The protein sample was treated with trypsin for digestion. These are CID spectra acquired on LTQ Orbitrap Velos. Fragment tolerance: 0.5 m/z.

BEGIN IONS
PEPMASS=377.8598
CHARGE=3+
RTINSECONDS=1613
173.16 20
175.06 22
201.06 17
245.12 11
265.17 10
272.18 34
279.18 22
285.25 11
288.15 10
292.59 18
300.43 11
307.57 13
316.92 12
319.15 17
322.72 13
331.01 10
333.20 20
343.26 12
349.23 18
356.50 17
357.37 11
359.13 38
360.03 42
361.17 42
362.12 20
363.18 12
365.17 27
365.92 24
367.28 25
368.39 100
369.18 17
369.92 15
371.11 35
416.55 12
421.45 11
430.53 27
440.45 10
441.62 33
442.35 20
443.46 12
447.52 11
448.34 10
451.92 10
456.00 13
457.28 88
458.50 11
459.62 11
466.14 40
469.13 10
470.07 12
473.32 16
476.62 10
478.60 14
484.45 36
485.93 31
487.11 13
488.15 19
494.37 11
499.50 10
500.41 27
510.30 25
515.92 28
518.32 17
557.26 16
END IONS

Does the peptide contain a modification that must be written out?
No, none to report.

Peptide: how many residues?
Peptide length = 11 residues.

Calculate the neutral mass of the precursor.
Multiplying (m/z − 1.00728) by 3 gives a neutral mass of 1130.558 Da.

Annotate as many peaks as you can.
175.06 -> y1; 272.18 -> y2; 500.41 -> y4; 557.26 -> y5; 322.72 -> y6++; 466.14 -> y9++; 201.06 -> b2; 488.15 -> b5; 279.18 -> y5++ or b6-H2O++; 288.15 -> b3 or b6++

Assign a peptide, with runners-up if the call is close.
SISEASGDIPR
Probability: 98%

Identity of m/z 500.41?
m/z 500.41 is identified as y4, representing the last 4 residues (DIPR), charge 1+.